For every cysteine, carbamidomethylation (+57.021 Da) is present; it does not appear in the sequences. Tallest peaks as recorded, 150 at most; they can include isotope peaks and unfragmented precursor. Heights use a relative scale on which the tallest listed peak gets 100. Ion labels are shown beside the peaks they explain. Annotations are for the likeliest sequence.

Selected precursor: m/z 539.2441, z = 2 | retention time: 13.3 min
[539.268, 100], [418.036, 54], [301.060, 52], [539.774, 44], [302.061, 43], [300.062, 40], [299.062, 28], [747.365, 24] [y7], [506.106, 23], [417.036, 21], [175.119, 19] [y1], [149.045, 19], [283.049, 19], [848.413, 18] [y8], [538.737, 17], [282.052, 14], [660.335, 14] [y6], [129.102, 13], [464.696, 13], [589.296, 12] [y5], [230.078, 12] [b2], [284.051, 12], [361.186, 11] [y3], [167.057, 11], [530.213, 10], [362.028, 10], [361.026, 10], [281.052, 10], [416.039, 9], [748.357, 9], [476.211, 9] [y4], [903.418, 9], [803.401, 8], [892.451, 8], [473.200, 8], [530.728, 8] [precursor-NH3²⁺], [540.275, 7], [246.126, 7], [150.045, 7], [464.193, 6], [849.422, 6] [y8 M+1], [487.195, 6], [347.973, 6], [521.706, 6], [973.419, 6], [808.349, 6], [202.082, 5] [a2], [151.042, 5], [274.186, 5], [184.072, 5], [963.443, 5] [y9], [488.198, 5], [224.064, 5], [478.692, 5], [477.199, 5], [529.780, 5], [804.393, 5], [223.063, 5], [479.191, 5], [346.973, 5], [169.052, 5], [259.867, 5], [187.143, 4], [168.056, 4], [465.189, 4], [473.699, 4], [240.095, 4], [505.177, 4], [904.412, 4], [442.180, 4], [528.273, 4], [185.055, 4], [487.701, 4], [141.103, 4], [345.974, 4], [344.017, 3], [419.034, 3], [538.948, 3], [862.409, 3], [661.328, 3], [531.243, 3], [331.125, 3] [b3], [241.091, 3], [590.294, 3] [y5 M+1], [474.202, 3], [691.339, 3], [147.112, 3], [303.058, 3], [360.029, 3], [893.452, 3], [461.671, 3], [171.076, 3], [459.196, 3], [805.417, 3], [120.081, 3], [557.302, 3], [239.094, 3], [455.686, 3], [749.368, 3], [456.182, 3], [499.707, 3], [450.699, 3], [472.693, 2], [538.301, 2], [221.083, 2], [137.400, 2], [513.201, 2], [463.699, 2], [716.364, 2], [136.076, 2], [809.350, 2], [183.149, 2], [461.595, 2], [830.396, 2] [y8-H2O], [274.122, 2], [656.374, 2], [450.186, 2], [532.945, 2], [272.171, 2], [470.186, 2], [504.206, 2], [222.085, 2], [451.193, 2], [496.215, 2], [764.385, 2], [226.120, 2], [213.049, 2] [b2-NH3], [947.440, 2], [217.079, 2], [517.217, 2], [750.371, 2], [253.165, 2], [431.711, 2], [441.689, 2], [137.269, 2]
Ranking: {"NDTSALDGQ[+0.9840]R": "98%"}
Elemental formula: C41H68N14O20; Calculated monoisotopic mass: 1076.4734 Da; Error: +0.2 ppm; Cleavages seen: 8 of 9; Observed mass: 1076.474 Da; Order taken from the database: G8-Q9

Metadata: The protease used was trypsin. The spectra come from LTQ Orbitrap Elite, and fragmentation was by HCD.